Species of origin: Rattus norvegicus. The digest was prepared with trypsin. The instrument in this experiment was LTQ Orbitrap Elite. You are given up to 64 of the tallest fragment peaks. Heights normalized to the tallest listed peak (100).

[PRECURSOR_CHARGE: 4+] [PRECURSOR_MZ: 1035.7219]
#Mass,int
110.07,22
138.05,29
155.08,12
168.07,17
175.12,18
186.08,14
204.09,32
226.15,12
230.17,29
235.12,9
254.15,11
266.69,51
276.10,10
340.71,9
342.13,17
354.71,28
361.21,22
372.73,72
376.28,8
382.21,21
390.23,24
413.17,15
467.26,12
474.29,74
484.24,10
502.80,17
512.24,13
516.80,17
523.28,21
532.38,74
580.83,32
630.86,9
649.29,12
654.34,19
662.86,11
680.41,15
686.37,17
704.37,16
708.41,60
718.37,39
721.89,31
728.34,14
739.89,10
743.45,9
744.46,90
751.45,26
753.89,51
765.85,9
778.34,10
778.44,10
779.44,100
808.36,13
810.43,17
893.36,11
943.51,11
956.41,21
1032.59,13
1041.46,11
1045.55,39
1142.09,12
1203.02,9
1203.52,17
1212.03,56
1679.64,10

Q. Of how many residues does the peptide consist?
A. Residues: 33.

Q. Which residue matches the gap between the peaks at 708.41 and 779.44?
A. Peak-to-peak difference 71.03; matches alanine (A), residue mass 71.04.

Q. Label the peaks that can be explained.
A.
| m/z | ion |
|---|---|
| 175.12 | y1 +R |
| 532.38 | y2 +K(+229.16) |
| 266.69 | y2++ |
| 744.46 | y4 +PD |
| 372.73 | y4++ |
| 1045.55 | y7 +GED |
| 523.28 | y7++ |
| 361.21 | b1 +(+229.16)-M |
| 474.29 | b2 +L |
| 708.41 | b4 +PH |
| 354.71 | b4++ |
| 779.44 | b5 +A |
| 390.23 | b5++ |
| 467.26 | b7++ +PG |
| 1032.59 | b8 +V |
| 516.80 | b8++ |
| 580.83 | b9++ +Q |
| 654.34 | b10++ +M(+15.99) |
| 718.37 | b11++ +Q |
| 753.89 | b12++ +A |
| 810.43 | b13++ +I |
| 765.85 | y12-H3PO4++ |
| 956.41 | y15-H3PO4++ |
| 1041.46 | y17-H3PO4++ |
| 1212.03 | y20-H3PO4++ |
| 680.41 | a4 |
| 751.45 | a5 |
| 155.08 | internal-PG |
| 235.12 | internal-PH |
| 254.15 | internal-PGV |
| 276.10 | internal-QM(+15.99) |
| 342.13 | internal-PED |
| 382.21 | internal-PGVQ |
| 413.17 | internal-PEDA |
| 512.24 | internal-PEDAV |
| 649.29 | internal-PEDAVH |
| 110.07 | imm H |
| 230.17 | intact tag |

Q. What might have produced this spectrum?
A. (+229.16)-MLPHAPGVQM(+15.99)QAIPEDAVHEDS(+79.97)GDEDGEDPDK(+229.16)R, probability 99%

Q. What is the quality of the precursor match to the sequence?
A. Expected m/z 1035.7237; deviation -1.7 ppm.

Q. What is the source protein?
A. histone deacetylase (Hdac2, B1WBY8), residues 431 to 463 (other genes whose proteins hold it: 1).

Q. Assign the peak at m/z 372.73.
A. The ion y4++ gives the peak at m/z 372.73; it corresponds to the last 4 residues (PDKR), charge 2+.

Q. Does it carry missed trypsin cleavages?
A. The chain stayed uncut after K32, which makes 1.